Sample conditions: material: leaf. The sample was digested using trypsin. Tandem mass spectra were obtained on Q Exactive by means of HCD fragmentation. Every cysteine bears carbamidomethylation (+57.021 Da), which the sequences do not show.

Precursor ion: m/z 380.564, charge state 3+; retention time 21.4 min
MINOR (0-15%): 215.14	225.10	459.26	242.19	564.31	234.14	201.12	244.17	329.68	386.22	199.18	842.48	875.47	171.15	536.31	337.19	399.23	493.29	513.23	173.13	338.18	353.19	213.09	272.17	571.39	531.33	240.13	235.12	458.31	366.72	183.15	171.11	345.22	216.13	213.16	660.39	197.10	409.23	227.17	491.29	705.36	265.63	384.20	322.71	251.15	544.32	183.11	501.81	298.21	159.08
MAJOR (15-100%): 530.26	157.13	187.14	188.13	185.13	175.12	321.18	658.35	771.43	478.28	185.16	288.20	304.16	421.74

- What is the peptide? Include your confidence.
  1. ALLALKPEER (near certain, 99%)

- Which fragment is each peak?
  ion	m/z
y4	530.26
a2	157.13
b2	185.13
y1	175.12
y5	658.35
y6	771.43
y8²⁺	478.28
y2	304.16
y7²⁺	421.74
LK internal	242.19
y5²⁺	329.68
y6²⁺	386.22
LL-CO internal	199.18
y7	842.48
y4-NH3	513.23
LL internal	227.17
y4²⁺	265.63
b3	298.21

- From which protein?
  RGG repeats nuclear RNA binding protein A (RggA, Q9SQ56, Nicotiana tabacum), residues 187 to 196; number of other genes with the same peptide: 4.